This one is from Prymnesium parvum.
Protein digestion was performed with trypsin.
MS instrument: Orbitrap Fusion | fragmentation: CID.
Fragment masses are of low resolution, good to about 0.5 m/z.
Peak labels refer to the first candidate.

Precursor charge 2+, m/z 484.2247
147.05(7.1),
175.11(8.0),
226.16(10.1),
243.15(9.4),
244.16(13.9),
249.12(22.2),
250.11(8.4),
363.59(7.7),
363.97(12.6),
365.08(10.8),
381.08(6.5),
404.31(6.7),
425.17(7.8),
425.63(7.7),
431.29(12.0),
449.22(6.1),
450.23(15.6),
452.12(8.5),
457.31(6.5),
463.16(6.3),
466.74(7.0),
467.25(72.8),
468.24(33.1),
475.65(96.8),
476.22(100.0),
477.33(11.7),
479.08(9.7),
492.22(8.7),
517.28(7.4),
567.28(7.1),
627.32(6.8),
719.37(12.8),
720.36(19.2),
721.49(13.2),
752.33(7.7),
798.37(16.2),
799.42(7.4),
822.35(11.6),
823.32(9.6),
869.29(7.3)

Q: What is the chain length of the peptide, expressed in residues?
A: 8 residues.

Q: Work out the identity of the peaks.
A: y1 +K (147.05), y4 +SLE (476.22), y6 +DQ (719.37), b2 +[Gln->pyro-Glu]-QH (249.12), b4 +DQ (492.22), precursor-H2O 2+ (475.65), y4 iso1 (477.33)

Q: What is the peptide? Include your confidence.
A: [Gln->pyro-Glu]-QHDQSLEK
Match probability: 90%
Other contenders: n/a

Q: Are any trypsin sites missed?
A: There are none.

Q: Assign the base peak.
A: The signal at m/z 476.22 corresponds to y4, namely the last 4 residues (SLEK), charge 1+.